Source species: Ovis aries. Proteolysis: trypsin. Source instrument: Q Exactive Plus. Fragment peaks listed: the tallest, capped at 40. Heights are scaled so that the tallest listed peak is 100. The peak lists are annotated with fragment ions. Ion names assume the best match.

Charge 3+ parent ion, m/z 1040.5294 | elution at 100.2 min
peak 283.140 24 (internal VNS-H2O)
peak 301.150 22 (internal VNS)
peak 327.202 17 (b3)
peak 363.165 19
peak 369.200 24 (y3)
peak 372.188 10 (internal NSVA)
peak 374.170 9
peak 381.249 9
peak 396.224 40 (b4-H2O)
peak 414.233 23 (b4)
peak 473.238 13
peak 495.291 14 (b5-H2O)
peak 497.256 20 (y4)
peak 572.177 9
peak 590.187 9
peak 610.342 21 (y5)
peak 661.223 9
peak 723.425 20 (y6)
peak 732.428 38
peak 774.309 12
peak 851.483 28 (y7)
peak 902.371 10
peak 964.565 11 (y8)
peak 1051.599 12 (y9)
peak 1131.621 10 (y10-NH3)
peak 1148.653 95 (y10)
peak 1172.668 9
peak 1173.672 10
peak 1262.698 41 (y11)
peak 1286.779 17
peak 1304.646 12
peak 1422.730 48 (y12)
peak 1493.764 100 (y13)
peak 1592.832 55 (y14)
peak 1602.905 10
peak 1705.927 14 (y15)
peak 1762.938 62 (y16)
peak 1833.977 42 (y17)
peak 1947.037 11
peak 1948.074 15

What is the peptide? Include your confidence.
LVNSVAGC(+57.02)ADDALAGLVAC(+57.02)NPSLQLLQGHR
How sure: very strong, 99%

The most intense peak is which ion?
The peak at m/z 1493.764 belongs to y13, i.e. the last 13 residues (ACNPSLQLLQGHR), charge 1+.

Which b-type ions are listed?
b3 and b4.